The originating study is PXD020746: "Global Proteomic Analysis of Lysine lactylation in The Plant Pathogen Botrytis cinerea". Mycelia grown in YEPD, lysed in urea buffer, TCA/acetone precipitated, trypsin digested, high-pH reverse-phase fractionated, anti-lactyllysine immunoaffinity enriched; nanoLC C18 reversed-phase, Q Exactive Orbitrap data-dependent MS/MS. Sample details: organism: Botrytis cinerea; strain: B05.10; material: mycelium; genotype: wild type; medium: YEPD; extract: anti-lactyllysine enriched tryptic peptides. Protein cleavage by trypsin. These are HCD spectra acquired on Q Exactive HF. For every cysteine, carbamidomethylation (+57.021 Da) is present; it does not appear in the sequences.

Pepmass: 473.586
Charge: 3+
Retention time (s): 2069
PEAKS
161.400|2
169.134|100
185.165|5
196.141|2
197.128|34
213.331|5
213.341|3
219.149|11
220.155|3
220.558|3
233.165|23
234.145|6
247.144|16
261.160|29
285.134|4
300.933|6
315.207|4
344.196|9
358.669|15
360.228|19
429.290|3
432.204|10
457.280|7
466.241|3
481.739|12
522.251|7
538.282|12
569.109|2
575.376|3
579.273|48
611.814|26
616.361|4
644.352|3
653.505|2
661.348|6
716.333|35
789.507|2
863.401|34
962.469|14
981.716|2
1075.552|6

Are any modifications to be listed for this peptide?
No modifications to list.

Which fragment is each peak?
y2 +SK	234.145
y6	522.251
y7 +G	579.273
y8 +H	716.333
y8²⁺	358.669
y9 +F	863.401
y9²⁺	432.204
y10 +V	962.469
y10²⁺	481.739
y11 +L	1075.552
y11²⁺	538.282
y12²⁺ +F	611.814
y13²⁺ +V	661.348
b2 +PV	197.128
b3 +F	344.196
b4 +L	457.280
a2	169.134
int. VF-CO	219.149
int. FL-CO	233.165
int. VF	247.144
int. FL	261.160
int. FH	285.134
int. VFL	360.228

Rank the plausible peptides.
PVFLVFHGGSGSSK (high, 99%)

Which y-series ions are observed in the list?
y2, y6, y7, y8, y9, y10, y11, y12 and y13.

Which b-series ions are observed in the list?
b2, b3 and b4.

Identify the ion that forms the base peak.
The peak at m/z 169.134 belongs to a2, i.e. the first 2 residues (PV), charge 1+, minus CO.